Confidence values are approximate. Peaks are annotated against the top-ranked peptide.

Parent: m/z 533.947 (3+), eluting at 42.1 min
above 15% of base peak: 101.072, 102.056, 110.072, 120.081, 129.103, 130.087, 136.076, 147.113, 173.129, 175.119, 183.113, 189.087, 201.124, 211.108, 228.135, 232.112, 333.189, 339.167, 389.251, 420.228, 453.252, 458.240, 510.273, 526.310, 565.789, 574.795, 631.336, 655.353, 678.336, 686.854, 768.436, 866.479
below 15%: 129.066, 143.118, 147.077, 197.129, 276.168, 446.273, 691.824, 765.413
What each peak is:
175.119  y1
276.168  y2
389.251  y3
526.310  y4
655.353  y5
768.436  y6
453.252  y7²⁺
510.273  y8²⁺
574.795  y9²⁺
631.336  y10²⁺
211.108  b2
339.167  b3
565.789  y9-H2O²⁺
686.854  y11-NH3²⁺
183.113  a2
228.135  int(VQ)
101.072  Q immonium
102.056  E immonium
110.072  H immonium
Leading candidate: [Gln->pyro-Glu]-QVQLENHLEHLTR
Confidence: almost certain
PTMs: cyclisation to pyroglutamate on the N-terminus
Formula: C69H110N22O22
Monoisotopic mass: 1598.8165 Da
Matched intensity: 59%
Backbone bonds with an ion: 11 of 12
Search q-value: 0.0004
Order not fixed by the main ion series: Q1-V2

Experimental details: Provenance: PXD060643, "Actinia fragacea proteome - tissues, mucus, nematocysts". Sample organism: Actinia fragacea. The sample was digested using trypsin. Fragmentation by HCD; spectra measured on Q Exactive HF.